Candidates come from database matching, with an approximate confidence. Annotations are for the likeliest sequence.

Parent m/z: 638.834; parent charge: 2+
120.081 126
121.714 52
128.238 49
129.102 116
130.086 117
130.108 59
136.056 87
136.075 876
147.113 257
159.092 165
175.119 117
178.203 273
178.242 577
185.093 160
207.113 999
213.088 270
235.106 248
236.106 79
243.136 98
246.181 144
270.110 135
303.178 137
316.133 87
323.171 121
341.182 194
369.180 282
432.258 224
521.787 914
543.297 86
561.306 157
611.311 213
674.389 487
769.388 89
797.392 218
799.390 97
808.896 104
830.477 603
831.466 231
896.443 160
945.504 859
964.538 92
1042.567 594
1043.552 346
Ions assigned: y(1)-H2O 129.10, y(1)-NH3 130.09, imm Y 136.08, y(1) 147.11, imm W 159.09, internal-PD-CO 185.09, a(2) 207.11, internal-PD 213.09, b(2) 235.11, internal-IE 243.14, y(2) 246.18, internal-PDG 270.11, internal-PDGV 369.18, y(3) 432.26, y(9)++ 521.79, y(4)-H2O 543.30, y(4) 561.31, y(5) 674.39, y(7) 830.48, y(8) 945.50, y(9) 1042.57
Sequence: YAPDGVIEWVK (almost certain)
Chemical formula: C61H89N13O17
Intensity explained: 69%
Cleavages seen: 8 of 10
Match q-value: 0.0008
Protein match: Uncharacterized protein (I4F81_007946, A0ACC3C5Y5)
Protein positions: 644-654
Neutral mass: 1275.653 Da
Stretches of unproven order: Y1-A2, G5-V6

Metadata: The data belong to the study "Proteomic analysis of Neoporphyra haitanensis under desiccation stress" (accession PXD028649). Material from Pyropia haitanensis was analysed. Experimental condition: material: thalli; treatment: hydrated (control). Peptides were produced with trypsin as the protease. The measurements used Orbitrap Fusion Lumos as the mass spectrometer and HCD for fragmentation.